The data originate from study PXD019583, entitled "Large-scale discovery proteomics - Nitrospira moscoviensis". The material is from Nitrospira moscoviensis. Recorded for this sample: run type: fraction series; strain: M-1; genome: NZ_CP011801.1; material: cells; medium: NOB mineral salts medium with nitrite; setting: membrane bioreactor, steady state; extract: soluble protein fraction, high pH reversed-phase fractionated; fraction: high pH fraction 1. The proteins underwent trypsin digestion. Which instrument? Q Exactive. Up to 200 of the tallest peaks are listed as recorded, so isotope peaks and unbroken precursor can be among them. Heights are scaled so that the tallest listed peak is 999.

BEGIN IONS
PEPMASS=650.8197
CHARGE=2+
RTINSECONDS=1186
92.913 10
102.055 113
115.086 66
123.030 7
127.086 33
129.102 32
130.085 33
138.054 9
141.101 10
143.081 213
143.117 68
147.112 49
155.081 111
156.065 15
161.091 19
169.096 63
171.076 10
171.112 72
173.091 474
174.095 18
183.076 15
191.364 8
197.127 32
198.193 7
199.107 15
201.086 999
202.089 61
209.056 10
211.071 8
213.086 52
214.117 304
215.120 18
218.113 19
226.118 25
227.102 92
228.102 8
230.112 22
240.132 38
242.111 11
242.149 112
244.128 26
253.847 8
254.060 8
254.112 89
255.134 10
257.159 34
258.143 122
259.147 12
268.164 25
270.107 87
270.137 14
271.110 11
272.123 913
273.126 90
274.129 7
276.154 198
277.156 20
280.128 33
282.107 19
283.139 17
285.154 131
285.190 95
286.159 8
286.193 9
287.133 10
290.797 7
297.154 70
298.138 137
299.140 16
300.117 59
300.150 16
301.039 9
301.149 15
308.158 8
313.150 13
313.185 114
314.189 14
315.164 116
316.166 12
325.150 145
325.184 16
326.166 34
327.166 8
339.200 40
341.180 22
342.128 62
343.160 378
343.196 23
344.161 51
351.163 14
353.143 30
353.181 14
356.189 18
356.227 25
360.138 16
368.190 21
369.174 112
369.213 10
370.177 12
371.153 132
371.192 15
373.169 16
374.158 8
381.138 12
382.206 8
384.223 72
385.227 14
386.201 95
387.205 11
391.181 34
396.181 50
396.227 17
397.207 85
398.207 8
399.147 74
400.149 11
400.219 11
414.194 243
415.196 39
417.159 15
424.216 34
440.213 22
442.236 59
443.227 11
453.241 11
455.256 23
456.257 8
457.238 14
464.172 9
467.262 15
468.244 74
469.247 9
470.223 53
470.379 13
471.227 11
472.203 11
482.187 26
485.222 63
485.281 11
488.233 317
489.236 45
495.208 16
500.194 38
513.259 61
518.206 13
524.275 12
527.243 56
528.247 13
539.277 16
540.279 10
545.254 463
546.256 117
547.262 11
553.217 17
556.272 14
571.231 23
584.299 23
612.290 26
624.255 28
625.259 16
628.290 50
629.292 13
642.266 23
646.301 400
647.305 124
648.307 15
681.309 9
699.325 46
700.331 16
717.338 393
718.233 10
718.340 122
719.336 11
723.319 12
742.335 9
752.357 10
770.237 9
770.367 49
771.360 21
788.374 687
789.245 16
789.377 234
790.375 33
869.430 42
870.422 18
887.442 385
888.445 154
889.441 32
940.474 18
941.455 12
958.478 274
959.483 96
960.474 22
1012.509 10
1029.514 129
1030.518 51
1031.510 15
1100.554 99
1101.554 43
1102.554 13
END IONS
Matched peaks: 102.055 is E immonium, 115.086 is AA-CO internal, 127.086 is GP-CO internal, 129.102 is y1-H2O, 130.085 is y1-NH3, 143.081 is AA internal, 143.117 is AV-CO internal, 147.112 is y1, 155.081 is GP internal, 171.112 is AV internal, 173.091 is a2, 174.095 is a2 iso1, 183.076 is b2-H2O, 201.086 is b2, 202.089 is b2 iso1, 213.086 is PD internal, 214.117 is AAA internal, 215.120 is AAA internal iso1, 230.112 is ATG internal, 242.149 is AAV internal, 244.128 is a3, 254.112 is b3-H2O, 258.143 is y2-H2O, 259.147 is y2-H2O iso1, 270.107 is GPD internal, 271.110 is GPD internal iso1, 272.123 is b3, 273.126 is b3 iso1, 274.129 is b3 iso2, 276.154 is y2, 277.156 is y2 iso1, 301.149 is AATG internal, 313.185 is AAAV internal, 314.189 is AAAV internal iso1, 315.164 is a4, 316.166 is a4 iso1, 325.150 is b4-H2O, 327.166 is ATGP internal, 342.128 is PDE internal, 343.160 is b4, 343.196 is VAAT internal, 344.161 is b4 iso1, 371.153 is TGPD internal, 373.169 is y3-H2O, 374.158 is y3-NH3, 386.201 is a5, 387.205 is a5 iso1, 391.181 is y3, 399.147 is GPDE internal, 400.149 is GPDE internal iso1, 414.194 is b5, 415.196 is b5 iso1, 470.223 is y4-H2O, 471.227 is y4-H2O iso1, 488.233 is y4, 489.236 is y4 iso1, 513.259 is b6, 527.243 is y5-H2O, 528.247 is y5-H2O iso1, 545.254 is y5, 546.256 is y5 iso1, 547.262 is y5 iso2, 584.299 is b7, 628.290 is y6-H2O, 629.292 is y6-H2O iso1, 646.301 is y6, 647.305 is y6 iso1, 648.307 is y6 iso2, 699.325 is y7-H2O, 700.331 is y7-H2O iso1, 717.338 is y7, 718.340 is y7 iso1, 770.367 is y8-H2O, 788.374 is y8, 789.377 is y8 iso1, 790.375 is y8 iso2, 869.430 is y9-H2O, 870.422 is y9-NH3, 887.442 is y9, 888.445 is y9 iso1, 889.441 is y9 iso2, 940.474 is y10-H2O, 941.455 is y10-NH3, 958.478 is y10, 959.483 is y10 iso1, 1029.514 is y11, 1030.518 is y11 iso1, 1100.554 is y12, 1101.554 is y12 iso1, 1102.554 is y12 iso2
Proposed peptide: AEAAAVAATGPDEK (near certain)
PTMs: none | Formula: C54H89N15O22 | Calculated monoisotopic mass: 1299.6307 Da | Mass error: -4.5 ppm | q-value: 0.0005 | Organism: Nitrospira moscoviensis | Order taken from the database: A1-E2